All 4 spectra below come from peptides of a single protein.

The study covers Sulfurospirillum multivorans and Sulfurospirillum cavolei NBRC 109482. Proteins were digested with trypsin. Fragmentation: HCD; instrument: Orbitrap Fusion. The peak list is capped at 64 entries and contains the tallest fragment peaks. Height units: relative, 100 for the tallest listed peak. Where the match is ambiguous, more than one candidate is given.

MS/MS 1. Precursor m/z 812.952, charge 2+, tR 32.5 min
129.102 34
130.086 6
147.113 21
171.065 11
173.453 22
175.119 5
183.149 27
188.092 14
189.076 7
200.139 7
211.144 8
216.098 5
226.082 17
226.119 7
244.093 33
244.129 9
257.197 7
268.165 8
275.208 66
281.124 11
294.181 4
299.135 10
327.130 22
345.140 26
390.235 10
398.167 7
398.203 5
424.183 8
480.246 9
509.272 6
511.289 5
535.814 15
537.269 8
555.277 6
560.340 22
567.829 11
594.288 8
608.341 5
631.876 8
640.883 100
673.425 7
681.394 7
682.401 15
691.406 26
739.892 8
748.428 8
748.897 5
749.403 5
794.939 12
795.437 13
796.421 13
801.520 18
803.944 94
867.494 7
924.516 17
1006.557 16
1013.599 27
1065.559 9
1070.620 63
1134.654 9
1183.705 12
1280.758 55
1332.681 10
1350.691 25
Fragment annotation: 147.113 [y_1 +K]; 275.208 [y_2 +K]; 390.235 [y_3 +D]; 560.340 [y_5 +GL]; 673.425 [y_6 +I]; 801.520 [y_7 +K]; 1013.599 [y_9 +PD]; 1070.620 [y_10 +G]; 535.814 [y_10^2+]; 1183.705 [y_11 +I]; 1280.758 [y_12 +P]; 640.883 [y_12^2+]; 691.406 [y_13^2+ +T]; 748.428 [y_14^2+ +N]; 244.093 [b_2 +EN]; 345.140 [b_3 +T]; 555.277 [b_5 +PI]; 1065.559 [b_10]; 1350.691 [b_13 +GLD]; 739.892 [b_14^2+ +K]; 129.102 [y_1-H2O]; 130.086 [y_1-NH3]; 257.197 [y_2-H2O]; 631.876 [y_12-H2O^2+]; 682.401 [y_13-H2O^2+]; 226.082 [b_2-H2O]; 327.130 [b_3-H2O]; 424.183 [b_4-H2O]; 537.269 [b_5-H2O]; 594.288 [b_6-H2O]; 1332.681 [b_13-H2O]; 216.098 [a_2]; 803.944 [parent-H2O^2+]; 183.149 [internal-PI-CO]; 211.144 [internal-PI]; 244.129 [internal-DK]; 268.165 [internal-PIG]; 398.203 [internal-GPDK]; 480.246 [internal-PIGPD]; 511.289 [internal-PDKIG]; 608.341 [internal-PIGPDK]
Proposed peptides:
1. ENTPIGPDKIGLDKK - 99%

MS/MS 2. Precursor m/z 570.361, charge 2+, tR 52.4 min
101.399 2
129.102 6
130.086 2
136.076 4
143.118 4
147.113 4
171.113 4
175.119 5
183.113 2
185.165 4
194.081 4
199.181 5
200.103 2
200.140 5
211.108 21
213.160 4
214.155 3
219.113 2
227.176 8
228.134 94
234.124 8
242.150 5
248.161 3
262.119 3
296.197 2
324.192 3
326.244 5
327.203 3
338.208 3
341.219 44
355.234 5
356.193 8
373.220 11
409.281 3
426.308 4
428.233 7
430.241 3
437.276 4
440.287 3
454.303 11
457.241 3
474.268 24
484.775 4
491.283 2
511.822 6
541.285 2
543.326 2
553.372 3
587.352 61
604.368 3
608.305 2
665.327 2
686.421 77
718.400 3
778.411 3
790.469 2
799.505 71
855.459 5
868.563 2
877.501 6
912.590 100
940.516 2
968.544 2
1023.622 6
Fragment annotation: 175.119 [y_1 +R]; 373.220 [y_3 +PT]; 474.268 [y_4 +T]; 587.352 [y_5 +I]; 686.421 [y_6 +V]; 799.505 [y_7 +L]; 912.590 [y_8 +L]; 228.134 [b_2 +VQ]; 341.219 [b_3 +L]; 454.303 [b_4 +L]; 553.372 [b_5 +V]; 356.193 [y_3-NH3]; 457.241 [y_4-NH3]; 1023.622 [y_9-NH3]; 511.822 [y_9-H2O^2+]; 211.108 [b_2-NH3]; 324.192 [b_3-NH3]; 437.276 [b_4-NH3]; 200.140 [a_2]; 426.308 [a_4]; 185.165 [internal-LV-CO]; 199.181 [internal-LL-CO]; 213.160 [internal-LV]; 214.155 [internal-QL-CO]; 227.176 [internal-LL]; 242.150 [internal-QL]; 326.244 [internal-LLV]; 355.234 [internal-QLL]
Proposed peptides:
1. VQLLVITPTR - 99%

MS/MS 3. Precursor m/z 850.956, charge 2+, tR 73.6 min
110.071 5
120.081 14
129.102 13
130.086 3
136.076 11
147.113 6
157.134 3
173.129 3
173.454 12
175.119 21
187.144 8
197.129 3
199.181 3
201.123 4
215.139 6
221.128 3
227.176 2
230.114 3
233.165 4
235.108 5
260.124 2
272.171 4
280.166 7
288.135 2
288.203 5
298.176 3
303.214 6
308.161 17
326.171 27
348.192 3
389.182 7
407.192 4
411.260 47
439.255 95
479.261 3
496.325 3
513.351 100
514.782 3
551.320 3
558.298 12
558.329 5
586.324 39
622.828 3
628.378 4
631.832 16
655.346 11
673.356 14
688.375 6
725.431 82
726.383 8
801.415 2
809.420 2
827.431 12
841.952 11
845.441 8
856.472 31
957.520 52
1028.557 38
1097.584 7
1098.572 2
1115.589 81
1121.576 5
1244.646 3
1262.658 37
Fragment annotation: 175.119 [y_1 +R]; 303.214 [y_2 +K]; 513.351 [y_4 +PI]; 628.378 [y_5 +D]; 725.431 [y_6 +P]; 856.472 [y_7 +M]; 957.520 [y_8 +T]; 479.261 [y_8^2+]; 1028.557 [y_9 +A]; 514.782 [y_9^2+]; 1115.589 [y_10 +S]; 558.298 [y_10^2+]; 1262.658 [y_11 +F]; 631.832 [y_11^2+]; 688.375 [y_12^2+ +L]; 326.171 [b_3 +(pyro)-QTL]; 439.255 [b_4 +L]; 586.324 [b_5 +F]; 673.356 [b_6 +S]; 845.441 [b_8 +AT]; 496.325 [y_4-NH3]; 1097.584 [y_10-H2O]; 1098.572 [y_10-NH3]; 1244.646 [y_11-H2O]; 622.828 [y_11-H2O^2+]; 308.161 [b_3-H2O]; 655.346 [b_6-H2O]; 726.383 [b_7-H2O]; 827.431 [b_8-H2O]; 298.176 [a_3]; 411.260 [a_4]; 558.329 [a_5]; 841.952 [parent-H2O^2+]; 187.144 [internal-TL-CO]; 197.129 [internal-TL-H2O]; 199.181 [internal-LL-CO]; 215.139 [internal-TL]; 227.176 [internal-LL]; 235.108 [internal-FS]; 260.124 [internal-SAT]; 348.192 [internal-LFS]; 407.192 [internal-FSAT]; 551.320 [internal-PDPIK]; 120.081 [imm F]
Proposed peptides:
1. (pyro)-QTLLFSATMPDPIKR - 99%

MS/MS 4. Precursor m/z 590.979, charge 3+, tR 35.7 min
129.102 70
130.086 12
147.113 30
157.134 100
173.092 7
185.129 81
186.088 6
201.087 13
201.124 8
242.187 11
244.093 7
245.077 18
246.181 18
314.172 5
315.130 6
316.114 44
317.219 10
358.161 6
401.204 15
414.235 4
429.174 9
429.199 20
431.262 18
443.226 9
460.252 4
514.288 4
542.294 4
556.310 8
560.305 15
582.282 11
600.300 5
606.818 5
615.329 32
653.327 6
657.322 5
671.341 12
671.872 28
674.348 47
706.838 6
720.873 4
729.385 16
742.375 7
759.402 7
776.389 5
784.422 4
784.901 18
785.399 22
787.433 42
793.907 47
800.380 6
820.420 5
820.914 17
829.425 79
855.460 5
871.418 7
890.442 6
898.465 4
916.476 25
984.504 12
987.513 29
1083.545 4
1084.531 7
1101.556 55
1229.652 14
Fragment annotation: 147.113 [y_1 +K]; 246.181 [y_2 +V]; 317.219 [y_3 +A]; 431.262 [y_4 +N]; 560.305 [y_5 +E]; 674.348 [y_6 +N]; 787.433 [y_7 +L]; 916.476 [y_8 +E]; 987.513 [y_9 +A]; 1101.556 [y_10 +N]; 1229.652 [y_11 +K]; 615.329 [y_11^2+]; 671.872 [y_12^2+ +I]; 729.385 [y_13^2+ +D]; 793.907 [y_14^2+ +E]; 829.425 [y_15^2+ +A]; 185.129 [b_2 +IA]; 314.172 [b_3 +E]; 429.199 [b_4 +D]; 784.422 [b_7 +IKN]; 855.460 [b_8 +A]; 984.504 [b_9 +E]; 129.102 [y_1-H2O]; 130.086 [y_1-NH3]; 414.235 [y_4-NH3]; 542.294 [y_5-H2O]; 657.322 [y_6-NH3]; 898.465 [y_8-H2O]; 1083.545 [y_10-H2O]; 1084.531 [y_10-NH3]; 606.818 [y_11-NH3^2+]; 720.873 [y_13-NH3^2+]; 784.901 [y_14-H2O^2+]; 785.399 [y_14-NH3^2+]; 820.420 [y_15-H2O^2+]; 820.914 [y_15-NH3^2+]; 157.134 [a_2]; 401.204 [a_4]; 173.092 [internal-AE-CO]; 186.088 [internal-NA]; 201.087 [internal-AE]; 242.187 [internal-IK]; 244.093 [internal-NE]; 245.077 [internal-ED]; 315.130 [internal-NAE]; 316.114 [internal-AED]; 358.161 [internal-EDI]; 429.174 [internal-NENA]; 443.226 [internal-KNAE]
Proposed peptides:
1. IAEDIKNAELNENAVK - 99%

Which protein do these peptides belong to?
RNA helicase (SMUL_2938, A0AA86APR5, Sulfurospirillum multivorans).

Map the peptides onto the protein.
VQLLVITPTR (81-90), QTLLFSATMPDPIKR (187-201), IAEDIKNAELNENAVK (393-408), ENTPIGPDKIGLDKK (433-447).

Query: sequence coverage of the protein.
Of 611 residues, they cover 56 (9%).